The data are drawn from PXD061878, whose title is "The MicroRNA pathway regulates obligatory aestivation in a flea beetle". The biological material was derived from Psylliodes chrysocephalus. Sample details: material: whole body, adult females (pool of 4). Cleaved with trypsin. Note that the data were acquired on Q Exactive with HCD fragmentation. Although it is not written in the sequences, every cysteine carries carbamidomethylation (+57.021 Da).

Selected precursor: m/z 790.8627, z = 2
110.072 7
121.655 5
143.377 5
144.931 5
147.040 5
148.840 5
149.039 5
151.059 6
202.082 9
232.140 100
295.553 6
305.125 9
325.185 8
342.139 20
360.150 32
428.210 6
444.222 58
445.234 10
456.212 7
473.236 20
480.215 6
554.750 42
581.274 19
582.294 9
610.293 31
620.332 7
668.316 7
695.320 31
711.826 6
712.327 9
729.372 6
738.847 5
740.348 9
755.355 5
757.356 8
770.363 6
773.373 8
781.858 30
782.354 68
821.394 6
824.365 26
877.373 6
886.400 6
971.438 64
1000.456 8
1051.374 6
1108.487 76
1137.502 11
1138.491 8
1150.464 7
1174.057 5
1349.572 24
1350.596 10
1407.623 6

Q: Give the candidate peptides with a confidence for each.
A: ASSNIHFENHPDGR
Match confidence: 99%
Competing matches: none in contention

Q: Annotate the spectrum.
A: 232.140 y2 +GR | 444.222 y4 +PD | 581.274 y5 +H | 695.320 y6 +N | 824.365 y7 +E | 971.438 y8 +F | 1108.487 y9 +H | 554.750 y9^2 | 668.316 y11^2 +NI | 711.826 y12^2 +S | 755.355 y13^2 +S | 360.150 b4 | 473.236 b5 +I | 610.293 b6 +H | 757.356 b7 +F | 886.400 b8 +E | 1000.456 b9 +N | 1137.502 b10 +H | 1349.572 b12 +PD | 342.139 b4-H2O | 456.212 b5-NH3 | 740.348 b7-NH3 | 781.858 precursor-H2O^2 | 782.354 precursor-NH3^2 | 202.082 SN internal | 110.072 immonium H | 712.327 y12^2 isotope

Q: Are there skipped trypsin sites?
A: None.

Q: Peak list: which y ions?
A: y2, y4, y5, y6, y7, y8, y9, y11, y12 and y13.

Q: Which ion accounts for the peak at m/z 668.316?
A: m/z 668.316 corresponds to y11^2, i.e. the last 11 residues (NIHFENHPDGR), charge 2+.

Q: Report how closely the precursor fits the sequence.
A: Theoretical m/z 790.8637; mass error -1.2 ppm.